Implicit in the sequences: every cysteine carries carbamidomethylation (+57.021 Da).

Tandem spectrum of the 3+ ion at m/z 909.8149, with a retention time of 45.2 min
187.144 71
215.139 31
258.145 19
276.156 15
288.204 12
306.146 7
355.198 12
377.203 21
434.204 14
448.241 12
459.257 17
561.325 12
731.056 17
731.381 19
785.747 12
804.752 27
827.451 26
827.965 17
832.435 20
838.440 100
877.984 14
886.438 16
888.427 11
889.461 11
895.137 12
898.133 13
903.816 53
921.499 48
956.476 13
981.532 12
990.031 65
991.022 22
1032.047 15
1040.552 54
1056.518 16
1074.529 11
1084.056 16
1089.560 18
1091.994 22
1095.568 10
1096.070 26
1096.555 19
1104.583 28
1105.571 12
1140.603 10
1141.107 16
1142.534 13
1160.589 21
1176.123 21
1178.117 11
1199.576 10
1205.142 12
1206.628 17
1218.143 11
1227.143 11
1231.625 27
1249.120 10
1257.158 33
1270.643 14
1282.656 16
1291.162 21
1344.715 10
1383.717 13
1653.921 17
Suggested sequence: TITGFQTHSTPVLLAAGDRAELATEK (confident, 99%)
Mods: none; Molecular formula: C119H195N33O40; Calculated mass: 2726.4239 Da; Error: -0.4 ppm; Intensity explained: 79%; Bond coverage: 20 of 25
Peak assignments: y2 276.16 | y3 377.20 | y4 448.24 | y5 561.33 | y8 2+ 459.26 | y10 1089.56 | y11 1160.59 | y12 1231.63 | y13 1344.72 | y16 1653.92 | y16 2+ 827.45 | y17 2+ 877.98 | y18 2+ 921.50 | y19 2+ 990.03 | y20 2+ 1040.55 | y21 2+ 1104.58 | y22 2+ 1178.12 | y23 2+ 1206.63 | y23 3+ 804.75 | y24 2+ 1257.16 | y24 3+ 838.44 | b2 215.14 | b8 886.44 | b10 1074.53 | b12 1270.64 | b13 1383.72 | b21 2+ 1084.06 | b22 2+ 1140.60 | b23 2+ 1176.12 | b25 2+ 1291.16 | y2-H2O 258.15 | y20-NH3 2+ 1032.05 | y21-H2O 2+ 1095.57 | y21-NH3 2+ 1096.07 | b4-H2O 355.20 | b7-H2O 731.38 | b10-H2O 1056.52 | b24-NH3 2+ 1218.14 | b25-NH3 2+ 1282.66 | a2 187.14 | precursor-H2O 3+ 903.82 | internal TGF 306.15 | internal TGFQ 434.20 | b22 2+ M+1 1141.11

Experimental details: Protease for the digest: trypsin. Instrument for these spectra: Q Exactive HF.